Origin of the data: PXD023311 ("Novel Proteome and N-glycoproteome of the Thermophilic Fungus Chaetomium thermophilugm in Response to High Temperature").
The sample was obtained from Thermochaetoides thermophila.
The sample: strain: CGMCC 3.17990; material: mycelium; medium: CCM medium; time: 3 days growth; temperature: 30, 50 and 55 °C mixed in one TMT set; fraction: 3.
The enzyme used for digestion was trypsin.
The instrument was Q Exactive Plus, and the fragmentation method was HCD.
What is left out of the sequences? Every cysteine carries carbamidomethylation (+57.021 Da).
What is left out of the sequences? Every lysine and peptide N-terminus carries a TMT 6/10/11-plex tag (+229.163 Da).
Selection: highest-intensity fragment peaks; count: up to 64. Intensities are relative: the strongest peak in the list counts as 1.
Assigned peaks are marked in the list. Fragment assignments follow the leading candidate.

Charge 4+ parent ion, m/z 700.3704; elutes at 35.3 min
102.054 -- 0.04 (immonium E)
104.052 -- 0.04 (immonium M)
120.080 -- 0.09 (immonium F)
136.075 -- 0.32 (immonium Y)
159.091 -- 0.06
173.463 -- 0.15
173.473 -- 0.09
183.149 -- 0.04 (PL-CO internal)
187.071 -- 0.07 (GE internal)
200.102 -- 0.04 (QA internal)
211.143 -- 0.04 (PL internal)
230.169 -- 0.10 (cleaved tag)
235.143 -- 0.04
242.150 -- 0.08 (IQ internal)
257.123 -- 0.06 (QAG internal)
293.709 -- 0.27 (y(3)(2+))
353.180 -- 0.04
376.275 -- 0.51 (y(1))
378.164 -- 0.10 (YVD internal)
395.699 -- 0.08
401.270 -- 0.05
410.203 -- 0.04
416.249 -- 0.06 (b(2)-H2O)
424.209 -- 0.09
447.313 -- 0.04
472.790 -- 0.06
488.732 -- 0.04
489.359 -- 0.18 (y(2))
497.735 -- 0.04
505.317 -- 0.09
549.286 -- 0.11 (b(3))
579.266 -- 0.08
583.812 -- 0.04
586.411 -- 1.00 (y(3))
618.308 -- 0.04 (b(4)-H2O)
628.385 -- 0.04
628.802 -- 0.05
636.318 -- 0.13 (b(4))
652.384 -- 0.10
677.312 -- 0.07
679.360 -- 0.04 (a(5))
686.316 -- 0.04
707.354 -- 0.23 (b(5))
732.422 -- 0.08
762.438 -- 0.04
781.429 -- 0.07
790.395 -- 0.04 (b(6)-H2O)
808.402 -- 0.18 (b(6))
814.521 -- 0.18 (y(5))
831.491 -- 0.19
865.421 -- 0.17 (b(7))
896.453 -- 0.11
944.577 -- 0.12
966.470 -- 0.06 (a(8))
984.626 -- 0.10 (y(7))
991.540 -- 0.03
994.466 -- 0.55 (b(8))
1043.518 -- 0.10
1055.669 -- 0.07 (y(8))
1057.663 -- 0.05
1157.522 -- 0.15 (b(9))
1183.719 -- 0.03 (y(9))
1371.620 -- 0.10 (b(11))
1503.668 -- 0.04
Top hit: GFN(deam)SATGEYVDMIQAGILDPLK
Est. probability: 95%
Modifications: deamidation on N3
Formula: C120[13C]8H202N26[15N]2O39S
Error: -3.2 ppm
Matched intensity: 71%
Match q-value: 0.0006
Protein match: Mitochondrial heat shock protein 60-like protein (CTHT_0006080, G0RYB3)
Taxon: Chaetomium thermophilum
Observed mass: 2797.452 Da